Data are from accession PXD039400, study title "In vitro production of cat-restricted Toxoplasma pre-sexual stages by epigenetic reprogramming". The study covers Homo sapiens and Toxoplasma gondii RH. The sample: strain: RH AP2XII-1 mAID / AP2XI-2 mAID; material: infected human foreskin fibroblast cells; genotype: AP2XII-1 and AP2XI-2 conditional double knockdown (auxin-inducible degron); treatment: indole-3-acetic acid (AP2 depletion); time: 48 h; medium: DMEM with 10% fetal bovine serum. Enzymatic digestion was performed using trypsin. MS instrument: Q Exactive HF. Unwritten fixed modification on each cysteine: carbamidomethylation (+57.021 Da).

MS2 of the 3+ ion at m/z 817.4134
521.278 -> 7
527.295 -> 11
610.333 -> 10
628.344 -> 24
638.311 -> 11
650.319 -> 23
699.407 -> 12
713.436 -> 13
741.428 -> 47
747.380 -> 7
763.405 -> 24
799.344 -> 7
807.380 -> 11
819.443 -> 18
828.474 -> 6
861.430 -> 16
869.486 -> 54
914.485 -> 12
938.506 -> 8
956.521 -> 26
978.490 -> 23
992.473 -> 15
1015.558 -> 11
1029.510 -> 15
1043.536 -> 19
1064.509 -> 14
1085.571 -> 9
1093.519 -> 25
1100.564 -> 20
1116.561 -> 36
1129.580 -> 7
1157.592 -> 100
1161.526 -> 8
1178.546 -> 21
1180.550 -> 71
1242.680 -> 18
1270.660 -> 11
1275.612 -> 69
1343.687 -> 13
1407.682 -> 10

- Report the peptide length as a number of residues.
  Residue count: 22.

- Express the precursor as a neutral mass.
  (m/z − 1.00728) × 3 = 2449.218 Da.

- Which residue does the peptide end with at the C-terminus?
  Lysine (K).

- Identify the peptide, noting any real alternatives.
  RQEITIQSSGGLSDSQIEQM[+15.9949]VK (secure)

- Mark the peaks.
  521.278 -> y4 | 527.295 -> b4 | 610.333 -> b5-H2O | 628.344 -> b5 | 638.311 -> y11-H2O^2 | 650.319 -> y5 | 699.407 -> y6-CH4SO | 713.436 -> a6 | 741.428 -> b6 | 763.405 -> y6 | 869.486 -> b7 | 938.506 -> b8-H2O | 956.521 -> b8 | 978.490 -> y8 | 1015.558 -> a9 | 1029.510 -> b19^2 | 1043.536 -> b9 | 1093.519 -> y9 | 1100.564 -> b10 | 1116.561 -> y10-CH4SO | 1157.592 -> b11 | 1180.550 -> y10 | 1242.680 -> a12 | 1270.660 -> b12 | 1275.612 -> y11-H2O | 1343.687 -> y13-CH4SO | 1407.682 -> y13

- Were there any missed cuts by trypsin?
  1, after R1.

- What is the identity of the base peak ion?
  Peak at m/z 1157.592, assigned b11: the first 11 residues (RQEITIQSSGG), charge 1+.

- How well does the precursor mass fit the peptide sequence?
  Calc. m/z 817.4112, error +2.7 ppm.

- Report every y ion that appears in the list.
  y4, y5, y6, y8, y9, y10 and y13.